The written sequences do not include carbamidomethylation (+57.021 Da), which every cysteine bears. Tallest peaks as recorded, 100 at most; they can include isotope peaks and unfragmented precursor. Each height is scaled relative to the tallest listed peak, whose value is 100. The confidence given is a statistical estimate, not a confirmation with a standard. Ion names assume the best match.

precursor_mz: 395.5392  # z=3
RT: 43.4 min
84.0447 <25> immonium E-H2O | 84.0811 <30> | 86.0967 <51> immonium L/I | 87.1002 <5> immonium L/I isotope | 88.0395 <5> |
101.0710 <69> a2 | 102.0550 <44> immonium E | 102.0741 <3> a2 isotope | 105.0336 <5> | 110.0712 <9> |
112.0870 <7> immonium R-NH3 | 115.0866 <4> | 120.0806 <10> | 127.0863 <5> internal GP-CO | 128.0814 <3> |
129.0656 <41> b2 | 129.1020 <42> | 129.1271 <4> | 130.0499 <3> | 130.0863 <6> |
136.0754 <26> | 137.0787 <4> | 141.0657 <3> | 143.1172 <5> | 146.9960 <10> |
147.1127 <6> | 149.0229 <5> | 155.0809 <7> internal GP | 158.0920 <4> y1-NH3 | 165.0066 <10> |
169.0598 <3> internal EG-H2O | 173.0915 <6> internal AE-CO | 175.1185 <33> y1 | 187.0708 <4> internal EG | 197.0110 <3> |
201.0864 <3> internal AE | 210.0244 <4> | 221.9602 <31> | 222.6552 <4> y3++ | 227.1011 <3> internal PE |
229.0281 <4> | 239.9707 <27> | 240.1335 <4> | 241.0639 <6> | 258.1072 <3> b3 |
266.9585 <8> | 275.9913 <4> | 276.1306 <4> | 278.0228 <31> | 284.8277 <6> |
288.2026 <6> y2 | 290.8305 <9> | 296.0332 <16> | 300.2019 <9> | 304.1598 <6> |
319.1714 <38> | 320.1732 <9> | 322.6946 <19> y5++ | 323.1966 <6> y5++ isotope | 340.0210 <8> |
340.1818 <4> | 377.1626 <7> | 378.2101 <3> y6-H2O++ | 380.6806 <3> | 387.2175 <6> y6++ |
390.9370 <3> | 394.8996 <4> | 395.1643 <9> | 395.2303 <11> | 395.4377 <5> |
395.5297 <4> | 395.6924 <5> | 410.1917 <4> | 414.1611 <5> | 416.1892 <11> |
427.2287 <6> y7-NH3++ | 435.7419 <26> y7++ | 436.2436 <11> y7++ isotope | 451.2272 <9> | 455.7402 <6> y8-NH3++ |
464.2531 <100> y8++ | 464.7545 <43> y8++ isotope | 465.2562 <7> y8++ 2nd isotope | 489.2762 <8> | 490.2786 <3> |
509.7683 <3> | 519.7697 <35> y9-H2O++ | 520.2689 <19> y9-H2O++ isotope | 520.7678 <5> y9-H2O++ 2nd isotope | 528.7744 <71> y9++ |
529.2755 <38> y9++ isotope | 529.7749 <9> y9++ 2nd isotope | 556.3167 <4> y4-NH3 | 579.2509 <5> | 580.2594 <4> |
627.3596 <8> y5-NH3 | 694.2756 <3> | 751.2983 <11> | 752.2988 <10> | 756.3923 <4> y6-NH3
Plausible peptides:
* GAEGPEAERLR (prob. 0.99)
Elemental formula: C48H81N17O18
Calculated mass: 1183.5945 Da
Error: +1.0 ppm
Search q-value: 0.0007
Observed mass: 1183.596 Da
Order not shown by the fragments: G1-A2, A7-E8

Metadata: The study's record names Homo sapiens and Mus musculus. The digest was prepared with trypsin. The instrument was Q Exactive.